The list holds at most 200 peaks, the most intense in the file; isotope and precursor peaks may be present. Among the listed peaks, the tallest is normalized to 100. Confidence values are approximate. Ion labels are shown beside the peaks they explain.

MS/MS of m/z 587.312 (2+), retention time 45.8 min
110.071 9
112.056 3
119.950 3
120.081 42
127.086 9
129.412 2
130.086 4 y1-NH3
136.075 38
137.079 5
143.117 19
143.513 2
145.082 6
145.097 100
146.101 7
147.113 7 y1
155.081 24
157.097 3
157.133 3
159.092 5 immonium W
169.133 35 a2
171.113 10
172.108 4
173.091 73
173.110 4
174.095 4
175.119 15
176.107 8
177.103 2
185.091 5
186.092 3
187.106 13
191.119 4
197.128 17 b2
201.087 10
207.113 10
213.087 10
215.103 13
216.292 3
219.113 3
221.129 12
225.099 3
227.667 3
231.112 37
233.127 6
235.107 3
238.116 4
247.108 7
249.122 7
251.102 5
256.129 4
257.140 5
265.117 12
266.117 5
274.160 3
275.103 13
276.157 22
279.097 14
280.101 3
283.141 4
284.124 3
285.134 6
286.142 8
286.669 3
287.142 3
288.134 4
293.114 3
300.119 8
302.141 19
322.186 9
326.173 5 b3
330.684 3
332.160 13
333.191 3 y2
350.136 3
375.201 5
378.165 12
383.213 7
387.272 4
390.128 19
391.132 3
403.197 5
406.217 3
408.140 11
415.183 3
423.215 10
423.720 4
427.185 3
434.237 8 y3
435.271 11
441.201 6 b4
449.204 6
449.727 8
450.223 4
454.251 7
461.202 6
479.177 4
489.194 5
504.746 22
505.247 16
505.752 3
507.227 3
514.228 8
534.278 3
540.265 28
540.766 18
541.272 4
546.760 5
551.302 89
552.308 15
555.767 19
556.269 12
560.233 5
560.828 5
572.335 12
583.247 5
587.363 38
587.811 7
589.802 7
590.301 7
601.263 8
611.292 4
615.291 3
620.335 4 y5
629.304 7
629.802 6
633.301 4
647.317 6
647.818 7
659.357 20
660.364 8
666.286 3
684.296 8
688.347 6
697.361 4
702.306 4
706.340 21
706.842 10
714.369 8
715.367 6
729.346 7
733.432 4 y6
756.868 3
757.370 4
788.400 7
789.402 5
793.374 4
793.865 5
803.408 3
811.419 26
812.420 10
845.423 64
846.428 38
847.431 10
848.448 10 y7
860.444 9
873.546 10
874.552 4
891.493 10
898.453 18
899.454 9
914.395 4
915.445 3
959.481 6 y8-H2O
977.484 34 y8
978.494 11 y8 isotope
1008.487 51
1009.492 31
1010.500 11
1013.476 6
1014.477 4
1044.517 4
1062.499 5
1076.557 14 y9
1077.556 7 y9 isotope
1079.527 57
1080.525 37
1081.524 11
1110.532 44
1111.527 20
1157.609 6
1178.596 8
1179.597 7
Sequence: PVEDLSVTWK
Posterior probability: 65%
Alternatives: none found
Observed mass: 1172.609 Da

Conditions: The sample derives from Homo sapiens. Conditions of this sample: material: colon biopsy tissue; clinical group: severe ulcerative colitis; treatment: none (no infliximab history). Digestion: trypsin. Instrument: Orbitrap Exploris 480; fragmentation: HCD.